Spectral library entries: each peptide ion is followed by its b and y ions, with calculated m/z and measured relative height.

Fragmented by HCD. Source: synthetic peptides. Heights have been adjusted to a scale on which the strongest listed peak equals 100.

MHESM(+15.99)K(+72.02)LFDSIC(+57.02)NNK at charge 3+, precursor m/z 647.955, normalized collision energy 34
147.113	46	y1+
261.156	27	y2+
269.107	33	b2+
375.199	48	y3+
398.149	30	b3+
416.670	47	b6++
632.217	36	b5+
647.776	46	b10++
832.333	100	b6+
945.417	41	b7+
1092.485	10	b8+

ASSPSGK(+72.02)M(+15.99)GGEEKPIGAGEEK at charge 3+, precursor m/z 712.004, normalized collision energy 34
147.113	100	y1+
159.076	38	b2+
276.155	29	y2+
400.711	27	y8++
462.219	18	y4+
590.278	37	y6+
800.415	87	y8+
896.425	23	y17++
944.951	32	y18++
1300.638	21	y13+

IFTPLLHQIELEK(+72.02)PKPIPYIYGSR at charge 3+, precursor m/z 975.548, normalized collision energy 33
175.119	10	y1+
261.160	36	b2+
319.172	2	y3+
362.207	11	b3+
428.222	4	y7++
482.236	5	y4+
572.344	2	b5+
595.320	4	y5+
597.338	2	y10++
645.864	4	y11++
745.922	13	y12++
810.443	3	y13++
822.487	5	b7+
855.436	23	y7+
866.985	6	y14++
931.507	8	y15++
950.546	5	b8+
968.520	6	y8+
988.049	17	y16++
1052.078	18	y17++
1065.573	100	y9+
1120.607	45	y18++
1177.149	14	y19++
1192.672	9	b10+
1193.668	12	y10+
1233.691	5	y20++
1282.218	32	y21++
1290.720	63	y11+
1305.757	5	b11+
1332.742	7	y22++
1375.762	2	b23++
1434.799	10	b12+
1490.837	11	y12+
1619.879	5	y13+
1634.915	8	b13+
1732.963	6	y14+
1862.006	5	y15+
1975.090	4	y16+